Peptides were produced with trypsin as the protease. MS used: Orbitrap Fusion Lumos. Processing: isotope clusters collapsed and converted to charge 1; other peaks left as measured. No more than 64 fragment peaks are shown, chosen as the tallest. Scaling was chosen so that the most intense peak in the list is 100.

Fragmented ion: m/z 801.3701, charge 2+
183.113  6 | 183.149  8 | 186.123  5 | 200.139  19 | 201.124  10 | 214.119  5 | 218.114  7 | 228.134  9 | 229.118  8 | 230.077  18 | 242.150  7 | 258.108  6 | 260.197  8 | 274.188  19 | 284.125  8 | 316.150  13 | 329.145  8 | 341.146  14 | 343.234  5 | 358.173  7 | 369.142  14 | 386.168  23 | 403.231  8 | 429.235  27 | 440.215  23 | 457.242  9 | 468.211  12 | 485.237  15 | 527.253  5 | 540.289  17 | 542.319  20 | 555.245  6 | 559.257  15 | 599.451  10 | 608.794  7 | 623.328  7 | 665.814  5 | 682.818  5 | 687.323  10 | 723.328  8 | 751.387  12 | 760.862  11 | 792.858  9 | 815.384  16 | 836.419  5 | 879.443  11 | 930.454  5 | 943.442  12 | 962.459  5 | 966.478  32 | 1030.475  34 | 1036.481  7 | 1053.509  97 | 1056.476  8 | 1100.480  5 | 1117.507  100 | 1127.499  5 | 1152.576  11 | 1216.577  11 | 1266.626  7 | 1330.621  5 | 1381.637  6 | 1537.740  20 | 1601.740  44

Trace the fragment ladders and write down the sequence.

The precursor ion at m/z 801.3701 carries charge 2+, so its neutral mass is 1600.726 Da.

y ions in order from the C-terminus, measured from water plus a proton (19.018):
y2 274.188: +255.170 = a gap that fits R + V (order open)
y3 403.231: +129.043 = E
y4 540.289: +137.058 = H
y5 687.323: +147.034 = M(+15.99)
y6 815.384: +128.061 = Q
y7 943.442: +128.058 = Q
y8 1030.475: +87.033 = S
y9 1117.507: +87.032 = S
y10 1216.577: +99.070 = V
y11 1330.621: +114.044 = N
Spacing between the final y ion and MH+: 271.11 = a gap that fits D + R (order open)

b ladder, read from the N-terminal end, beginning with a proton (1.007):
b 386.168: +385.161 = an unread stretch
b 485.237: +99.069 = V

So far the sequence reads (271.11 Da)NVSSQQM(ox)HE(255.170 Da), with masses in place of the unread parts.

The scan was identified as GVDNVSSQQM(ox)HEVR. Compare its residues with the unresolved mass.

271.11 = GVD (calculated 271.117)
255.170 = VR (calculated 255.170)
Peptide mass: 1600.726 Da (calculated).

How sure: almost certain
Explained peaks: y2 at 274.188, y3 at 403.231, y4 at 540.289, y5 at 687.323, y6 at 815.384, y7 at 943.442, y8 at 1030.475, y9 at 1117.507, y9^2 at 559.257, y10 at 1216.577, y10^2 at 608.794, y11 at 1330.621, y11^2 at 665.814, y12^2 at 723.328, b4 at 386.168, b5 at 485.237, y5-CH4SO at 623.328, y6-CH4SO at 751.387, y7-CH4SO at 879.443, y8-CH4SO at 966.478, y9-CH4SO at 1053.509, y9-NH3 at 1100.480, y10-CH4SO at 1152.576, y11-CH4SO at 1266.626, b4-NH3 at 369.142, b5-NH3 at 468.211, b6-NH3 at 555.245, a4 at 358.173, a5 at 457.242, prec-NH3^2 at 792.858, prec at 1601.740, internal VDN at 329.145